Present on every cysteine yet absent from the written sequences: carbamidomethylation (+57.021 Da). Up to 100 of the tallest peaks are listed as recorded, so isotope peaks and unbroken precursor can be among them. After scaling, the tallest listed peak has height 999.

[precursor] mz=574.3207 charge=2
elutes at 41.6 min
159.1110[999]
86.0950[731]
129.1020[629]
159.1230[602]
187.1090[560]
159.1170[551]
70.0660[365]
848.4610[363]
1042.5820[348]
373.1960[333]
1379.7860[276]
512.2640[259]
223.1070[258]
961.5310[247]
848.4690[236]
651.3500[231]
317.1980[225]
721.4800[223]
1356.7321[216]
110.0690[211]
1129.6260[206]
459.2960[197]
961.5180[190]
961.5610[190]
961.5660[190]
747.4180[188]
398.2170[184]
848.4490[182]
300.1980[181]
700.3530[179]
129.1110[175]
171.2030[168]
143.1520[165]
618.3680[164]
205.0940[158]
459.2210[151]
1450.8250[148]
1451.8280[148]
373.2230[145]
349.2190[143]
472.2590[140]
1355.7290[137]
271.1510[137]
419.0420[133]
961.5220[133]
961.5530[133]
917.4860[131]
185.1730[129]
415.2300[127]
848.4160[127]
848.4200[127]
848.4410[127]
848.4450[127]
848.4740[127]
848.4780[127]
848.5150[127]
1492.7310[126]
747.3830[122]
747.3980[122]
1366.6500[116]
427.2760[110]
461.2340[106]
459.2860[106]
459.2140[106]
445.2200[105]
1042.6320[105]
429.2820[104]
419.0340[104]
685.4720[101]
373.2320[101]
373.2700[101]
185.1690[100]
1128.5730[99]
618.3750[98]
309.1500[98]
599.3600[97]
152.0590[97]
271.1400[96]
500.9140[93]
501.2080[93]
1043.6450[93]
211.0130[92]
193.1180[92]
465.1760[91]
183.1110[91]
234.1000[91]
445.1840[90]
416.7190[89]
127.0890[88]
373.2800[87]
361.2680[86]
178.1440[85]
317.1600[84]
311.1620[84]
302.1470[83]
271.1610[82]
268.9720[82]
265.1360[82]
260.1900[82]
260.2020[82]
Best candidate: SVLTEAWTKL (0.99)
Elemental formula: C53H86N12O16; Calculated mass: 1146.6285 Da; Error: -1.4 ppm; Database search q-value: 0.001; Protein's organism: Streptomyces globisporus; Stretches of unproven order: S1-V2, A6-T8, K9-L10
Ion assignments: 86.0950 imm. L/I, 159.1110 a2, 187.1090 b2, 260.2020 y2, 300.1980 b3, 472.2590 y8-H2O++, 512.2640 b5-H2O, 618.3680 y5, 747.3980 y6, 848.4490 y7, 961.5310 y8, 1042.5820 y9-H2O

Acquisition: The sample derives from Streptomyces globisporus. Mycelium sonicated in ammonium bicarbonate, TCA/acetone precipitation, reduction, alkylation, trypsin/Lys-C digestion; microflow C18 LC (90 min gradient) on TripleTOF 5600, positive ESI, data-dependent acquisition. The sample: strain: M1 (rhizosphere isolate); material: mycelium (intracellular proteins); time: 3 days; extract: tryptic/Lys-C peptides of TCA-precipitated protein. Protease for the digest: trypsin. The mass spectrometer was TripleTOF 5600.